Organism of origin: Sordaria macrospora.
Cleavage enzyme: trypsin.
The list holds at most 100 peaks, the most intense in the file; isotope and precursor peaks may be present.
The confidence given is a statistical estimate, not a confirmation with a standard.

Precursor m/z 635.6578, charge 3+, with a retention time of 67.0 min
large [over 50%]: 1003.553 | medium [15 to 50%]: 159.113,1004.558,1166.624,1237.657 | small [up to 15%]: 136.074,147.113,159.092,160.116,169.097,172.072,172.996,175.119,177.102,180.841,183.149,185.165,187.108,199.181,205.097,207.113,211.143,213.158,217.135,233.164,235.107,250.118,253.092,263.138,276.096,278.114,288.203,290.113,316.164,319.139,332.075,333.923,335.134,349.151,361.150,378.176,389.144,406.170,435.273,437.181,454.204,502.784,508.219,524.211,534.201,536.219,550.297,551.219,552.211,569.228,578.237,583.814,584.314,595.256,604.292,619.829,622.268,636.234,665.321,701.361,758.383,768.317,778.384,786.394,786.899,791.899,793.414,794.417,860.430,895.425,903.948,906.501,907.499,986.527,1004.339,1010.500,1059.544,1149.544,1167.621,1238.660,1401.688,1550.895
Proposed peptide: VSFGNYAYPIKDDFLR
Posterior probability: 0.99
Lower-ranked matches: none in contention
Mods: none; Formula: C90H129N21O25; Theoretical neutral mass: 1903.9468 Da; Error: +2.5 ppm; Intensity explained: 75%; Bonds covered: 12 of 15; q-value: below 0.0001; Source protein: Glucose-methanol-choline oxidoreductase N-terminal domain-containing protein (SMACR_06860, A0A8S8Z9Q7); Protein's organism: Sordaria macrospora
Annotation: y8 (1003.553) | y9 (1166.624) | y8 iso1 (1004.558) | a2 (159.113) | y10 (1237.657) | internal SF-CO (207.113) | imm Y (136.074) | y6 (793.414) | b2 (187.108) | y3 (435.273) | y4 (550.297) | internal SFGN (406.170) | y5 (665.321) | internal GNY (335.134) | y1 (175.119) | internal SF (235.107) | y10 iso1 (1238.660) | internal FGN (319.139) | y9^2+ (583.814) | y7 (906.501) | y9 iso1 (1167.621) | internal NYA (349.151) | y6 iso1 (794.417) | y2 (288.203) | internal GN (172.072) | internal NY (278.114) | internal PI-CO (183.149) | y13^2+ (786.394) | internal FG (205.097) | b2-H2O (169.097) | y8-NH3 (986.527) | b3-H2O (316.164) | internal PI (211.143) | internal NY-CO (250.118) | internal FG-CO (177.102) | y7 iso1 (907.499) | a2 iso1 (160.116)